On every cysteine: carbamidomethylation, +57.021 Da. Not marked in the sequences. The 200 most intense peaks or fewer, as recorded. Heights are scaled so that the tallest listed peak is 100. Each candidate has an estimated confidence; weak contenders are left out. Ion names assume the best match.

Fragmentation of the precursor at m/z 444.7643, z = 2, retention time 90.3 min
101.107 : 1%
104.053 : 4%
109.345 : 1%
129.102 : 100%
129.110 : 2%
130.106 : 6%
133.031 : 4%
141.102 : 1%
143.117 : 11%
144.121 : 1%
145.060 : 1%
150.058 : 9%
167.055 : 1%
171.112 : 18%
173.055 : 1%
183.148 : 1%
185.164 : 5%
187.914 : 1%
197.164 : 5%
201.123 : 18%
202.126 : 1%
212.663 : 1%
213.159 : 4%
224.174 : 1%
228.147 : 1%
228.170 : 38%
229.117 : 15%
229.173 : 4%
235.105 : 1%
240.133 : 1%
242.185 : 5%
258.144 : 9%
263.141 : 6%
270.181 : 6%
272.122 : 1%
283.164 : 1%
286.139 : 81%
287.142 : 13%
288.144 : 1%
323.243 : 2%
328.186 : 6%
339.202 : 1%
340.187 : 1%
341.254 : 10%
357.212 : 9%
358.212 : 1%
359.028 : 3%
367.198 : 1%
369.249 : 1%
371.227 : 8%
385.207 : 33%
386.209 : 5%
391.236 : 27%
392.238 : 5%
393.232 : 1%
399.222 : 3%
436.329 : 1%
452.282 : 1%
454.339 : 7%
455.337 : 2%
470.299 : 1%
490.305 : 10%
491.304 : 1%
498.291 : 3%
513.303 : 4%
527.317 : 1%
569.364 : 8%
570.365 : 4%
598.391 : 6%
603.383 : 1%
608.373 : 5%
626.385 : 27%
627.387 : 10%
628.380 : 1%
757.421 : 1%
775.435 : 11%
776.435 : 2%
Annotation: y1 at 150.058, y2 at 263.141, y3 at 391.236, y4 at 490.305, y5 at 603.383, y7 at 775.435, b2 at 171.112, b3 at 286.139, b4 at 399.222, b5 at 498.291, b6 at 626.385, y7-H2O at 757.421, b6-H2O at 608.373, a2 at 143.117, a3 at 258.144, a4 at 371.227, a5 at 470.299, a6 at 598.391, internal GD-CO at 145.060, internal GD at 173.055, internal IV-CO at 185.164, internal DI-CO at 201.123, internal IV at 213.159, internal VK at 228.170, internal DI at 229.117, internal KI at 242.185, internal DIV at 328.186, internal IVK at 341.254, internal GDIV at 385.207, internal IVKI at 454.339, imm K at 101.107, imm M at 104.053, a2 isotope at 144.121, internal DI-CO isotope at 202.126, internal VK isotope at 229.173, b3 isotope at 287.142, b3 2nd isotope at 288.144, internal GDIV isotope at 386.209, y3 isotope at 392.238, internal IVKI isotope at 455.337, y4 isotope at 491.304, b6 isotope at 627.387, y7 isotope at 776.435
Candidates, best first: {"IGDIVKIM": "99%"}
Molecular formula: C40H73N9O11S | Theoretical neutral mass: 887.5150 Da | Error: -1.1 ppm | Explained intensity: 71% | Source protein: Small ribosomal subunit protein uS17 (rpsQ, P12874) | Protein's organism: Bacillus subtilis | Measured neutral mass: 887.514 Da | Peptide ends: one end was not made by the enzyme | Order taken from the database: none

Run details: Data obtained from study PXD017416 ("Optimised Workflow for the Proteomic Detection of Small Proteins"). The sample was prepared from Bacillus subtilis subsp. subtilis str. 168. The sample: strain: 168 trp+; material: cells (intracellular proteins); extract: Lys-C digest; method: Q Exactive, HCD. Fragmentation = HCD.